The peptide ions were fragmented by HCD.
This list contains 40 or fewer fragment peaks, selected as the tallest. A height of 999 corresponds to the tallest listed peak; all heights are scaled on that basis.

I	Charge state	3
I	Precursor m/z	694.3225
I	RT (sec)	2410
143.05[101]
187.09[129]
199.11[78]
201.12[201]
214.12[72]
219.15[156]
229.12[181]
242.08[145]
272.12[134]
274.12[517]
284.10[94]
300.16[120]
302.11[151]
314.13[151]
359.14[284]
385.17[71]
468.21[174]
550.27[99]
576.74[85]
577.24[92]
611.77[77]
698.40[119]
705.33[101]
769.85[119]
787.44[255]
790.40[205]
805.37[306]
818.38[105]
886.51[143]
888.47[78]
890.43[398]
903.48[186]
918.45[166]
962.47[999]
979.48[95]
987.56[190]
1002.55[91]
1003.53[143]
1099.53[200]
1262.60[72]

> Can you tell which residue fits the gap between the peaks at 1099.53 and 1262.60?
The step is 163.07; tyrosine (Y) has residue mass 163.06 and matches it.

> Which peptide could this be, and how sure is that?
DWGLAEFYHPGQEYNVR (confidence 99%)

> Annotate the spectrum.
internal NV at 214.12, a2 at 274.12, b2-H2O at 284.10, b2 at 302.11, b3 at 359.14, y9^2 at 550.27, internal EFYH at 577.24, y11^2 at 705.33, y12^2 at 769.85, y13^2 at 805.37, y15^2 at 890.43, y8 at 962.47, y9 at 1099.53, y10 at 1262.60

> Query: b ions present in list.
b2 and b3.

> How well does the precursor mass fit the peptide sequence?
That is an error of +0.9 ppm, since the calculated m/z is 694.3219.

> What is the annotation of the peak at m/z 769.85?
At m/z 769.85 the ion is y12^2, which denotes the last 12 residues (EFYHPGQEYNVR), charge 2+.